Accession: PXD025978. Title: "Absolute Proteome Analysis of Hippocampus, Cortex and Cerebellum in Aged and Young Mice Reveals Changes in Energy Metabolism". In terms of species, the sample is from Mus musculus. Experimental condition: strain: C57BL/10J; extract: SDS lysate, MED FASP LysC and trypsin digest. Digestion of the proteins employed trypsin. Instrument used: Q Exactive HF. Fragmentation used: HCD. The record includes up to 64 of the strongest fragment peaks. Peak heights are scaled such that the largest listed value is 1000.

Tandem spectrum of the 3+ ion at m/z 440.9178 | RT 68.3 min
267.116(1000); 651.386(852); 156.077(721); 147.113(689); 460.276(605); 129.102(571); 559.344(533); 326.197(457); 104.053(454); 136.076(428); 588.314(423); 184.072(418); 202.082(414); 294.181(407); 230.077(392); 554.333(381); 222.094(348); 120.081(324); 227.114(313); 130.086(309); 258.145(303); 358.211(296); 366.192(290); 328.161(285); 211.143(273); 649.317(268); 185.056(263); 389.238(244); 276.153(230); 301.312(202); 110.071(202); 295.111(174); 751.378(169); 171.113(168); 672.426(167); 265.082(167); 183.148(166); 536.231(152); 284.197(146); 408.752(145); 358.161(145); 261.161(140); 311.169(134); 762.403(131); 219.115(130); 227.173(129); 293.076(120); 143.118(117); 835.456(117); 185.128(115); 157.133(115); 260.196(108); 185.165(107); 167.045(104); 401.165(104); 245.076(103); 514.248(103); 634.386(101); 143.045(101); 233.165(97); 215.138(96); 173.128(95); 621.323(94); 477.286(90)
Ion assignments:
y1-H2O: 129.102
y1-NH3: 130.086
imm Y: 136.076
y1: 147.113
y2-H2O: 258.145
y2: 276.153
int(LVA): 284.197
int(DEI): 358.161
y3: 389.238
y4: 460.276
b4: 536.231
y5: 559.344
a5: 621.323
b5: 649.317
y6: 672.426
b6: 762.403
Putative IDs:
#1 YKDEILVALEK	99%
Modifications: none; Elemental formula: C61H101N13O19; Monoisotopic mass: 1319.7337 Da; Mass error: -1.6 ppm; Matched intensity: 29%; Backbone bonds with an ion: 7 of 10; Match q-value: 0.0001; Taxon: Mus musculus; Order taken from the database: Y1-E4